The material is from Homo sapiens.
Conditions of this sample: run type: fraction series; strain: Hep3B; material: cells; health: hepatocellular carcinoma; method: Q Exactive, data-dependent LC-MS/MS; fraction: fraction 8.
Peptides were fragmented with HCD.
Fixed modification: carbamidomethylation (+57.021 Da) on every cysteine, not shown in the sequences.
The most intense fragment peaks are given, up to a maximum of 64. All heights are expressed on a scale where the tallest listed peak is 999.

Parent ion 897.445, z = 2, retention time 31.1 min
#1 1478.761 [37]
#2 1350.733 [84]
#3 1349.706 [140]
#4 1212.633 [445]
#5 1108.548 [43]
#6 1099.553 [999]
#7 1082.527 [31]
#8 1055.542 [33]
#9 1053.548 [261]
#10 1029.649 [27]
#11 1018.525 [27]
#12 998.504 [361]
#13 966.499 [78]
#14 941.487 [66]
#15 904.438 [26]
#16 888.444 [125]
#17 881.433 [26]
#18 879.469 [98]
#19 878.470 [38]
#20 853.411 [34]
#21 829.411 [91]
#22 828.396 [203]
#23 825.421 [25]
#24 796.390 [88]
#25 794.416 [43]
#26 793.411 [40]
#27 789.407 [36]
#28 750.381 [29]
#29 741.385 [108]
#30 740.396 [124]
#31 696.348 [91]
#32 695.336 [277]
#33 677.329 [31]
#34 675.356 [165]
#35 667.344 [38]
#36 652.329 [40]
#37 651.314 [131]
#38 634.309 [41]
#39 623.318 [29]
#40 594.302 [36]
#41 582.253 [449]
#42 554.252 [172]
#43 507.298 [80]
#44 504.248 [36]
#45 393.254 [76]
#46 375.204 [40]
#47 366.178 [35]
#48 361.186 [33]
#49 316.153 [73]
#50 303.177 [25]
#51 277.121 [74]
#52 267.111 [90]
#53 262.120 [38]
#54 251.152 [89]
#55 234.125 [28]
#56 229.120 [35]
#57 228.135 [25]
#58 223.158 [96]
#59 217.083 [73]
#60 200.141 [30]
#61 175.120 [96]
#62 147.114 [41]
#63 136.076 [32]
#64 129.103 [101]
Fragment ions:
175.120	y1
303.177	y2
594.302	y4
828.396	y6
941.487	y7
998.504	y8
1099.553	y9
1212.633	y10
1349.706	y11
675.356	y11 2+
1478.761	y12
789.407	y13 2+
217.083	b2
316.153	b3
582.253	b5
695.336	b6
796.390	b7
853.411	b8
966.499	b9
1082.527	y9-NH3
677.329	b6-H2O
667.344	a6
888.444	parent-H2O 2+
223.158	HI-CO internal
229.120	VE internal
251.152	HI internal
267.111	EH internal
366.178	VEH internal
136.076	imm Y
Peptide: TDVEHITGLSFYQQR
ID confidence: very high
Matched intensity: 66%; Protein: Ectonucleotide pyrophosphatase/phosphodiesterase family member 1 (ENPP1, P22413); Residues: 890-904; Organism: Homo sapiens; Precursor neutral mass: 1792.875 Da